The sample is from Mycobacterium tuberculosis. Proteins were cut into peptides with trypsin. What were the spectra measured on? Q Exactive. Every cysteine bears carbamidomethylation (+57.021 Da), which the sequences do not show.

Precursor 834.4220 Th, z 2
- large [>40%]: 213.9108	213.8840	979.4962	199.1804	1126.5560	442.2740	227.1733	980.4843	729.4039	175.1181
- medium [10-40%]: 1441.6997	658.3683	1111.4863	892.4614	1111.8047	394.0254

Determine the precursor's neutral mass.
The calculation (m/z − 1.00728) × 2 returns 1666.829 Da.

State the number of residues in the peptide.
15 amino acid residues.

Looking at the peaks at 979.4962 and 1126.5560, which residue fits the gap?
The peaks are 147.0598 apart, matching phenylalanine (F) with residue mass 147.0684.

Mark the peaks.
175.1181 = y1 +R; 658.3683 = y6; 729.4039 = y7 +A; 892.4614 = y8 +Y; 979.4962 = y9 +S; 1126.5560 = y10 +F; 227.1733 = b2 +LL; 199.1804 = a2

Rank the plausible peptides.
#1 LLEDAFSYANQLGAR (secure)

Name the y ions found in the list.
y1, y6, y7, y8, y9 and y10.

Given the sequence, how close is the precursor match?
From the calculated m/z, 834.4230, an error of -1.2 ppm follows.